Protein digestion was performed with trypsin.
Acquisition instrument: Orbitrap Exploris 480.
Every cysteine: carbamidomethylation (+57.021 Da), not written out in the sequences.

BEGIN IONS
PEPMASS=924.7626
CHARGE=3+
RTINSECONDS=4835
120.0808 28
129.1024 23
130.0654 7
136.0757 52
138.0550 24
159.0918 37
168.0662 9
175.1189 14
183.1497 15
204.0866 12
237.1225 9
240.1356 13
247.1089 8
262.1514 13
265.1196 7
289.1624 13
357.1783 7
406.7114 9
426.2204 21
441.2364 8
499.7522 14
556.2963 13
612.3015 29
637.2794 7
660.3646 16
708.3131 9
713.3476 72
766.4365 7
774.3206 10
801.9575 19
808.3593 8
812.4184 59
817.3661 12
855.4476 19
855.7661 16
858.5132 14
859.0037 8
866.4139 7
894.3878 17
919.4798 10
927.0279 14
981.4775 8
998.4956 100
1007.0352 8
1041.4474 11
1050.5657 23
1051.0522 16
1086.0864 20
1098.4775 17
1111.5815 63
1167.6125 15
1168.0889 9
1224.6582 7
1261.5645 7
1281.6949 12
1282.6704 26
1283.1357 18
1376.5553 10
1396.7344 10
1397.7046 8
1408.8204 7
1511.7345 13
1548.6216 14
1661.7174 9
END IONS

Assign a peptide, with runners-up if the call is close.
YTEKDAGEFGYDN[Deamidated]GIIWVTWHNR (good, 90%)

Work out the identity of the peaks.
y1 175.1189 | y2 289.1624 | y3 426.2204 | y4 612.3015 | y5 713.3476 | y5(2+) 357.1783 | y6 812.4184 | y6(2+) 406.7114 | y7 998.4956 | y7(2+) 499.7522 | y8 1111.5815 | y8(2+) 556.2963 | y9 1224.6582 | y10 1281.6949 | y11 1396.7344 | y12 1511.7345 | y14(2+) 866.4139 | b2 265.1196 | b5 637.2794 | b6 708.3131 | b8 894.3878 | b9 1041.4474 | b10 1098.4775 | b12 1376.5553 | b14 1548.6216 | b15 1661.7174 | y7-NH3 981.4775 | b2-H2O 247.1089 | a2 237.1225 | immonium F 120.0808 | immonium Y 136.0757 | immonium W 159.0918